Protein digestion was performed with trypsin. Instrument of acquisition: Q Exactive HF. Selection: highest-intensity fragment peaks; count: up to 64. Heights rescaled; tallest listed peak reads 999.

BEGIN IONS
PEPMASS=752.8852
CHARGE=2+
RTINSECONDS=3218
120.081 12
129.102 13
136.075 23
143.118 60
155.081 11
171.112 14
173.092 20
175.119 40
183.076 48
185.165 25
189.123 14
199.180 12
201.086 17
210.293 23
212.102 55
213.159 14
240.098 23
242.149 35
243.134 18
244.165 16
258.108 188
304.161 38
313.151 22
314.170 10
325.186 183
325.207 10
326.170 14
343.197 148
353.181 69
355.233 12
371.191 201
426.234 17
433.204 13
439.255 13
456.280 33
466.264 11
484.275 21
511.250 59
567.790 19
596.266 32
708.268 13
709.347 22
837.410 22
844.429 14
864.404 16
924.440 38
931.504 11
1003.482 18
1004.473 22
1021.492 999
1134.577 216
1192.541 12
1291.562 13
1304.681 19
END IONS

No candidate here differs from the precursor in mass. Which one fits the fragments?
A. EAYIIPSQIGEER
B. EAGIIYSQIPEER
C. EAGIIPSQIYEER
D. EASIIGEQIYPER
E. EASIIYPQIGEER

EAGIIPSQIYEER, choice C.

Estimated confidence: 0.99
Labelled peaks:
* 136.075 = immonium Y
* 143.118 = internal GI-CO
* 171.112 = internal GI
* 173.092 = a2
* 175.119 = y1
* 183.076 = b2-H2O
* 201.086 = b2
* 240.098 = b3-H2O
* 242.149 = internal QI
* 258.108 = b3
* 304.161 = y2
* 313.151 = internal PSQ
* 343.197 = a4
* 353.181 = b4-H2O
* 355.233 = internal AGII
* 371.191 = b4
* 426.234 = internal IPSQ
* 433.204 = y3
* 456.280 = a5
* 466.264 = b5-H2O
* 484.275 = b5
* 511.250 = y8^2
* 567.790 = y9^2
* 596.266 = y4
* 709.347 = y5
* 837.410 = y6
* 924.440 = y7
* 1003.482 = y8-H2O
* 1004.473 = y8-NH3
* 1021.492 = y8
* 1134.577 = y9
* 1304.681 = y11